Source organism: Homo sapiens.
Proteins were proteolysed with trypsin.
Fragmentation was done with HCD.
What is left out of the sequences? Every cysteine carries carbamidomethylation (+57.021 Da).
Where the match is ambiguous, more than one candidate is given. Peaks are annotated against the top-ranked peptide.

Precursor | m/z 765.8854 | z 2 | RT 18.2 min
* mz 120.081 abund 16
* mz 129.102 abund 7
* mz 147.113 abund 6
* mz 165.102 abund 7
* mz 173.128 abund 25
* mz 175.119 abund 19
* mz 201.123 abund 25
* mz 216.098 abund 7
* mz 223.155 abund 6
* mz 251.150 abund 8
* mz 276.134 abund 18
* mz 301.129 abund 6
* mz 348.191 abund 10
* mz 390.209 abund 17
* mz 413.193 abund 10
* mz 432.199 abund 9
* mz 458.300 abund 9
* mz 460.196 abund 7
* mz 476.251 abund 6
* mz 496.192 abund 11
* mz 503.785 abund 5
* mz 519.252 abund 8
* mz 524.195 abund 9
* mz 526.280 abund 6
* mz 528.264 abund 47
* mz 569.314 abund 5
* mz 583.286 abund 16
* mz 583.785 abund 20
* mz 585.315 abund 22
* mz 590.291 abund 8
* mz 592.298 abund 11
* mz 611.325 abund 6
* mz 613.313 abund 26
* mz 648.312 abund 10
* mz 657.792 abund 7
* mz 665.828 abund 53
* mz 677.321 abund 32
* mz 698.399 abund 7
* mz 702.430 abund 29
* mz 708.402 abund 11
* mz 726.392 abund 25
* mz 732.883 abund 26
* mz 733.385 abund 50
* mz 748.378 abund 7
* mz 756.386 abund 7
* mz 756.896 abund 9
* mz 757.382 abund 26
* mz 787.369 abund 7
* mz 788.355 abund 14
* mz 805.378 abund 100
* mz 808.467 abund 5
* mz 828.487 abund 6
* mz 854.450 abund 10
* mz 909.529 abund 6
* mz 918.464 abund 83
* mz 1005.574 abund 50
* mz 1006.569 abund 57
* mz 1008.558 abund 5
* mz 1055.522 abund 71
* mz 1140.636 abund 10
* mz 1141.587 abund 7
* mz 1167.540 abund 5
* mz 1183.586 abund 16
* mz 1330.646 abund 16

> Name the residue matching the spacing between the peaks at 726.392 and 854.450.
For a gap of 128.058, the match is glutamine (Q), with residue mass 128.059.

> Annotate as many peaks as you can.
175.119 [y1+ +R] | 390.209 [y3+ +SQ] | 519.252 [y4+ +Q(deam)] | 590.291 [y5+ +A] | 677.321 [y6+ +S] | 805.378 [y7+ +Q] | 918.464 [y8+ +I] | 1055.522 [y9+ +H] | 528.264 [y9++] | 1183.586 [y10+ +Q] | 592.298 [y10++] | 1330.646 [y11+ +F] | 665.828 [y11++] | 201.123 [b2+ +SI] | 348.191 [b3+ +F] | 476.251 [b4+ +Q] | 613.313 [b5+ +H] | 726.392 [b6+ +I] | 854.450 [b7+ +Q] | 787.369 [y7-H2O+] | 788.355 [y7-NH3+] | 583.286 [y10-H2O++] | 583.785 [y10-NH3++] | 173.128 [a2+] | 585.315 [a5+] | 698.399 [a6+] | 216.098 [int(QS)] | 223.155 [int(HI-CO)] | 251.150 [int(HI)] | 276.134 [int(FQ)] | 413.193 [int(FQH)] | 526.280 [int(IFQH)] | 120.081 [Imm-F]

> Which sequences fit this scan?
SIFQHIQSAQ(deam)SQR
Assignment confidence: 0.95

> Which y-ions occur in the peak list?
y1, y3, y4, y5, y6, y7, y8, y9, y10 and y11.

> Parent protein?
Thyroid hormone receptor-associated protein 3 (THRAP3, Q9Y2W1), residues 609 to 621.